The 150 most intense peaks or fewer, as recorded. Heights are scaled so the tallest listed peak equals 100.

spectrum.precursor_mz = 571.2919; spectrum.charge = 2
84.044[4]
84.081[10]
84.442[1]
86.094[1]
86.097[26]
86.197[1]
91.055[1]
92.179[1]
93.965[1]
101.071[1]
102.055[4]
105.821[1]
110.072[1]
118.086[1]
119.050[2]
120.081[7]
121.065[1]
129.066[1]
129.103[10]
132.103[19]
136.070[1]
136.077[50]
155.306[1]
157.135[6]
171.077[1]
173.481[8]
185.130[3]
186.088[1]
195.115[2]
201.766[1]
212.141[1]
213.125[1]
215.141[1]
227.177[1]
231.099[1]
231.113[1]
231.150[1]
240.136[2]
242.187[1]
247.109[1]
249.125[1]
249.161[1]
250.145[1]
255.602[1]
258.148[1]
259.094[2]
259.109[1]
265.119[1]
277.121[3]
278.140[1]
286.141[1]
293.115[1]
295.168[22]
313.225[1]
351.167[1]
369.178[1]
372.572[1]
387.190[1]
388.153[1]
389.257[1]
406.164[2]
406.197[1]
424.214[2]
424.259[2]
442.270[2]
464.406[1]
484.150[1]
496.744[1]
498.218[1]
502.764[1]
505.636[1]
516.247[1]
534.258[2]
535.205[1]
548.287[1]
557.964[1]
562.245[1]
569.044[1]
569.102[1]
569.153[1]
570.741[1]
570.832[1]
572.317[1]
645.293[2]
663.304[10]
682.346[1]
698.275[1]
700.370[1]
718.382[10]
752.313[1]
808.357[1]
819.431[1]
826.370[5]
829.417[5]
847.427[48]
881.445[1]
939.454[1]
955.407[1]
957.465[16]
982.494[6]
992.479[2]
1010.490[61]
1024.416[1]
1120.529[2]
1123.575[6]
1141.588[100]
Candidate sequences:
#1 ALKEEFEYI (0.99)
PTMs: none
Elemental formula: C54H80N10O17
Theoretical neutral mass: 1140.5703 Da
Matched intensity: 83%
Cleavages seen: 6 of 8
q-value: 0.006
Residues whose order the peaks leave open: A1-L2, E5-F6
Assigned peaks: 84.044: E-H2O immonium, 84.081: K-NH3 immonium, 86.097: L/I immonium, 102.055: E immonium, 120.081: F immonium, 132.103: y1, 136.077: Y immonium, 157.135: a2, 185.130: b2, 213.125: b4-NH3^2, 231.099: internal EE-CO, 240.136: internal KE-H2O, 242.187: internal LK, 249.125: internal EF-CO, 258.148: internal KE, 259.094: internal EE, 259.109: internal EF-H2O, 265.119: internal EY-CO, 277.121: internal EF, 293.115: internal EY, 295.168: y2, 313.225: b3, 369.178: internal KEE-H2O, 387.190: internal KEE, 388.153: internal EEF-H2O, 406.164: internal EEF, 406.197: y3-H2O, 424.214: y3, 424.259: b4-H2O, 442.270: b4, 496.744: b8-H2O^2, 534.258: internal KEEF, 535.205: internal EEFE, 700.370: b6-H2O, 718.382: b6, 819.431: a7, 829.417: b7-H2O, 847.427: b7, 939.454: y7-H2O, 957.465: y7, 982.494: a8, 992.479: b8-H2O, 1010.490: b8, 1141.588: precursor

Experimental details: The sample material stems from Homo sapiens. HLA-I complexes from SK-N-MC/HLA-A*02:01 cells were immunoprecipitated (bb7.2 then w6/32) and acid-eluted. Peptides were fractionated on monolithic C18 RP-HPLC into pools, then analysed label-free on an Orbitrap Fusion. Recorded for this sample: run type: fraction series; strain: SK-N-MC expressing HLA-A*02:01; material: cells; health: Ewing sarcoma; treatment: untreated; extract: HLA class I peptides (bb7.2 immunoprecipitation); fraction: 5. The analysis was done without digesting the sample with a protease. The mass spectrometer used for acquisition was Orbitrap Fusion.